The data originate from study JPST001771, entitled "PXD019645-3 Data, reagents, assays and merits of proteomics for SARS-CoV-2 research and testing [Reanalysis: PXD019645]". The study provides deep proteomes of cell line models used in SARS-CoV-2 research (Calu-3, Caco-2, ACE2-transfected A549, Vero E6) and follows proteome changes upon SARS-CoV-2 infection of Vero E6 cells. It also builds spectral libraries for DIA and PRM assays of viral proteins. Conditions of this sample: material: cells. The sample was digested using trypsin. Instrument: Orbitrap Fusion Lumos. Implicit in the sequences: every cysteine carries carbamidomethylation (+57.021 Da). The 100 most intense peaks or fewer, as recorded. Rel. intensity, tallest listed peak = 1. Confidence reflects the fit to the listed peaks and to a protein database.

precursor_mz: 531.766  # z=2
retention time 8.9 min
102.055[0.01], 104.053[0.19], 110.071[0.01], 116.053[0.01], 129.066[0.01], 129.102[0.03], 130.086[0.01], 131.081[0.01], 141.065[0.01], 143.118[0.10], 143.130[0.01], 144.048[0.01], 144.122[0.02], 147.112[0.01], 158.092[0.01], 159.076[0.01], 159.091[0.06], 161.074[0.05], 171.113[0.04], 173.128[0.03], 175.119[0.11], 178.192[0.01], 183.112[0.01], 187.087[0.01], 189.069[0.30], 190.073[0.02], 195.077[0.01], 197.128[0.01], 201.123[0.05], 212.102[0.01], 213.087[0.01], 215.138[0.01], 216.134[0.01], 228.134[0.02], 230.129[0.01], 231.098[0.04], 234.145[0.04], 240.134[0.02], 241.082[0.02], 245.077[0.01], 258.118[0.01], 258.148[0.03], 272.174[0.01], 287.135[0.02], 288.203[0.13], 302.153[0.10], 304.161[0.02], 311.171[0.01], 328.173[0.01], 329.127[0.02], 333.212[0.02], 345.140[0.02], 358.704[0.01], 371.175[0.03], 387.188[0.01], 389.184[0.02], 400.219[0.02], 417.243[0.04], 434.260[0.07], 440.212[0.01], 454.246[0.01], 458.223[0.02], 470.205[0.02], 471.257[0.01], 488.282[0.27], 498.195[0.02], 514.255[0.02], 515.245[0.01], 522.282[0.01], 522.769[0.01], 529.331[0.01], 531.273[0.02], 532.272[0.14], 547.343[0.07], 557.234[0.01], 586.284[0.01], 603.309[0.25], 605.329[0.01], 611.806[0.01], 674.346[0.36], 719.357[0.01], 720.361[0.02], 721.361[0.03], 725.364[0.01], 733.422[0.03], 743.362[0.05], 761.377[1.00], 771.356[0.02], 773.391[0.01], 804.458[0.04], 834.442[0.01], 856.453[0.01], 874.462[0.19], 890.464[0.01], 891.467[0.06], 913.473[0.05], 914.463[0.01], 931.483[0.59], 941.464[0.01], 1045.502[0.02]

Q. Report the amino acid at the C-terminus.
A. R, that is, arginine.

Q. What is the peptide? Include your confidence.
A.
* MGLSADALER, probability 99%

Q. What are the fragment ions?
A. 175.119 y1 +R | 304.161 y2 +E | 417.243 y3 +L | 488.282 y4 +A | 603.309 y5 +D | 674.346 y6 +A | 761.377 y7 +S | 874.462 y8 +L | 931.483 y9 +G | 189.069 b2 +MG | 302.153 b3 +L | 389.184 b4 +S | 158.092 y1-NH3 | 287.135 y2-NH3 | 400.219 y3-NH3 | 471.257 y4-NH3 | 586.284 y5-NH3 | 743.362 y7-H2O | 856.453 y8-H2O | 913.473 y9-H2O | 914.463 y9-NH3 | 371.175 b4-H2O | 557.234 b6-H2O | 161.074 a2 | 131.081 internal SA-CO | 141.065 internal SA-H2O | 143.118 internal GL-CO | 159.076 internal SA | 171.113 internal GL | 173.128 internal LS-CO | 183.112 internal LS-H2O | 201.123 internal LS | 345.140 internal SADA | 387.188 internal LSAD | 102.055 immonium E | 104.053 immonium M | 144.122 internal GL-CO iso1 | 190.073 b2 iso1

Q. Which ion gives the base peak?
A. The ion observed at m/z 761.377 is y7. It represents the last 7 residues (SADALER), charge 1+.

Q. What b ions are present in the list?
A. b2, b3 and b4.